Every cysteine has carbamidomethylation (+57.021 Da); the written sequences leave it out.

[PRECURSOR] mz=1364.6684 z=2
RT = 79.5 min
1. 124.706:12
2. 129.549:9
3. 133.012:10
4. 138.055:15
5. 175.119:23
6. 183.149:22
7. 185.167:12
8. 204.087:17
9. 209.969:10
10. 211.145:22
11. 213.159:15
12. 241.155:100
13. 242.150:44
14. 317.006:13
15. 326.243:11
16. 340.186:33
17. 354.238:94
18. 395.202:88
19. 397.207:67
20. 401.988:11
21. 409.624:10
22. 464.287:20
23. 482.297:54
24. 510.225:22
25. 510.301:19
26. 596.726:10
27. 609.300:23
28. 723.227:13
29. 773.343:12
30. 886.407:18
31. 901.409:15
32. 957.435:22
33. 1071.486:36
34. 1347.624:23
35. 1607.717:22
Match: [+27.9949]-VILQPLEGIMGSDYINANYVDGYR
Confidence: uncertain
Precursor neutral mass: 2727.322 Da
Labelled peaks:
- 175.12: y1
- 183.15: int. PL-CO
- 211.15: int. PL
- 213.16: a2
- 241.16: b2
- 242.15: int. LQ
- 326.24: a3
- 340.19: int. PLE
- 354.24: b3
- 395.20: y3
- 397.21: int. PLEG
- 464.29: b4-H2O
- 482.30: b4
- 510.23: y4
- 609.30: y5
- 886.41: y7
- 957.44: y8
- 1071.49: y9
- 1347.62: y11

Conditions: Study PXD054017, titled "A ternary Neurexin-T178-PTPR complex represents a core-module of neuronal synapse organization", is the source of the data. Species listed for the study: Mus musculus and Rattus norvegicus. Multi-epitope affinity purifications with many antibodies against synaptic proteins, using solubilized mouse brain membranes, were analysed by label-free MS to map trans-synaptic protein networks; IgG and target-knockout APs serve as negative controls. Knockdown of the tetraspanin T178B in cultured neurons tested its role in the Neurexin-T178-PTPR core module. Proteins were proteolysed with trypsin.